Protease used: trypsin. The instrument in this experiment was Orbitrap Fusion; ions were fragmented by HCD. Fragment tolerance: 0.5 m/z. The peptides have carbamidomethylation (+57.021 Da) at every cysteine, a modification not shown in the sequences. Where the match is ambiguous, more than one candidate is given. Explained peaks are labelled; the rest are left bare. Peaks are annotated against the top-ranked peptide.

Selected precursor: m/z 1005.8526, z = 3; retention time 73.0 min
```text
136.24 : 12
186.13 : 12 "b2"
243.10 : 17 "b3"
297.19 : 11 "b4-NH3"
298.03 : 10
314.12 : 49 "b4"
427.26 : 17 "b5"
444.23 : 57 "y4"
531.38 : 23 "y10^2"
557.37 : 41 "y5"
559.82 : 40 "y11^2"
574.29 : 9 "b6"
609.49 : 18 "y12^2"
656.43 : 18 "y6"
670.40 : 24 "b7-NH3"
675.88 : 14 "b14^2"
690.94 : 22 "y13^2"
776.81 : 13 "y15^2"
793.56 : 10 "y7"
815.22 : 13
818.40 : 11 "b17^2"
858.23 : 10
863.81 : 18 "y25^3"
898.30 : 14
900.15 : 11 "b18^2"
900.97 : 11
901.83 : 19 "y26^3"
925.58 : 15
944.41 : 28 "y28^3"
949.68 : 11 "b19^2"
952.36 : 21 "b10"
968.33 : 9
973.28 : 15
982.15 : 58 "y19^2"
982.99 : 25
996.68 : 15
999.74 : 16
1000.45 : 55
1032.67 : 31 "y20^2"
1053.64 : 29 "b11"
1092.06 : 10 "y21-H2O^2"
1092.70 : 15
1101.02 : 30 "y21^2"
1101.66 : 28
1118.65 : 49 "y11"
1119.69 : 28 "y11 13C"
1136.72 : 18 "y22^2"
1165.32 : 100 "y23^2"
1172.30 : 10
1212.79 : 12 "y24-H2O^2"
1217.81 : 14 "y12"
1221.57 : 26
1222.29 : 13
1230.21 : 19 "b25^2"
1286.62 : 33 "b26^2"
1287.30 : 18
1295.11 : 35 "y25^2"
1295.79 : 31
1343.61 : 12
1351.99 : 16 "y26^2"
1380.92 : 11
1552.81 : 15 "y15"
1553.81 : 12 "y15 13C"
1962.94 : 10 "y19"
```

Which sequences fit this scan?
NAGAIFLGAHTPEAIGDYVGGPNHVLPTAR (99%)

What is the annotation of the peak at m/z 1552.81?
m/z 1552.81 is assigned as y15, that is, the last 15 residues (GDYVGGPNHVLPTAR), charge 1+.

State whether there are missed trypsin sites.
No.